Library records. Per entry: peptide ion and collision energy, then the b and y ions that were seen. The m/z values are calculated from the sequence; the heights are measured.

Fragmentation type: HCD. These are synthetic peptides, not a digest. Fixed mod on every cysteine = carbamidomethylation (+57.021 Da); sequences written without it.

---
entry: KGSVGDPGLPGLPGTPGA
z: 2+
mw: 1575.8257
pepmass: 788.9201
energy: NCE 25
data:
  1333.711: 280  # b15
  1232.663: 20  # b14
  1078.589: 679  # b12
  1033.568: 40  # y12
  965.505: 40  # b11
  908.484: 10  # b10
  811.431: 440  # b9
  766.409: 260  # y9
  698.347: 10  # b8
  667.359: 60  # b15++
  612.335: 20  # y7
  588.325: 20  # b13++
  544.273: 150  # b6
  539.798: 40  # b12++
  499.251: 659  # y6
  483.256: 10  # b11++
  345.177: 30  # y4
  244.129: 999  # y3

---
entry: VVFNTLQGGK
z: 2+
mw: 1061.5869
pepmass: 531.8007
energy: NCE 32
data:
  963.526: 100  # y9
  864.457: 999  # y8
  717.389: 260  # y7
  603.346: 230  # y6
  502.298: 100  # y5
  432.732: 40  # y8++
  389.214: 140  # y4
  346.213: 30  # b3
  261.156: 120  # y3
  199.144: 430  # b2
  147.113: 210  # y1

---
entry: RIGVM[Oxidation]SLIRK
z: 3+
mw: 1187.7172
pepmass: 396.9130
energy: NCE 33
data:
  763.449: 20  # y6
  660.350: 70  # b6
  616.414: 519  # y5
  573.318: 80  # b5
  529.382: 200  # y4
  426.282: 999  # b4
  416.298: 420  # y3
  382.228: 20  # y6++
  327.214: 450  # b3
  308.711: 30  # y5++
  303.214: 80  # y2
  287.163: 50  # b5++
  270.192: 70  # b2
  265.195: 40  # y4++
  208.653: 20  # y3++
  147.113: 100  # y1

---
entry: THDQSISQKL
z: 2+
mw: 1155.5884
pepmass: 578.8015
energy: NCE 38
data:
  918.489: 110  # y8
  897.406: 50  # b8
  803.462: 50  # y7
  769.348: 110  # b7
  682.315: 130  # b6
  675.404: 50  # y6
  588.372: 30  # y5
  569.231: 390  # b5
  528.278: 40  # y9++
  482.199: 250  # b4
  475.287: 120  # y4
  388.255: 50  # y3
  354.141: 330  # b3
  260.197: 539  # y2
  239.114: 999  # b2
  132.102: 30  # y1

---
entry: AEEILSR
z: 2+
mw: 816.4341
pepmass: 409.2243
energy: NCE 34
data:
  746.404: 87  # y6
  617.362: 999  # y5
  488.319: 565  # y4
  375.235: 640  # y3
  330.130: 141  # b3
  262.151: 391  # y2
  244.663: 22  # y4++
  201.087: 652  # b2
  175.119: 261  # y1

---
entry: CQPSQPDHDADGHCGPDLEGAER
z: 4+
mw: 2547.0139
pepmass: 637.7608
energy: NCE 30
data:
  1297.559: 23  # y12
  1103.479: 126  # y10
  1081.943: 46  # y20++
  974.398: 459  # y18++
  943.448: 241  # y9
  925.872: 23  # y17++
  886.427: 149  # y8
  868.358: 149  # y16++
  799.829: 103  # y15++
  789.374: 23  # y7
  753.982: 999  # y21+++
  748.961: 46  # b21+++
  742.315: 115  # y14++
  725.281: 23  # b20+++
  721.631: 92  # y20+++
  674.347: 149  # y6
  649.934: 138  # y18+++
  649.283: 115  # y12++
  620.772: 23  # y11++
  579.241: 126  # y16+++
  561.263: 92  # y5
  552.243: 126  # y10++
  443.717: 57  # y8++
  432.220: 138  # y4
  289.096: 402  # b2
  175.119: 57  # y1

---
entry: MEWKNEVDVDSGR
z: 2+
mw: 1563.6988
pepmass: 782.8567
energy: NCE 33
data:
  1304.623: 92  # y11
  1118.544: 323  # y10
  990.449: 999  # y9
  876.406: 353  # y8
  747.363: 338  # y7
  689.308: 92  # b5
  652.815: 246  # y11++
  648.295: 261  # y6
  559.775: 323  # y10++
  533.268: 323  # y5
  447.170: 108  # b3
  434.199: 77  # y4
  319.172: 507  # y3
  261.090: 323  # b2
  232.140: 61  # y2
  175.119: 261  # y1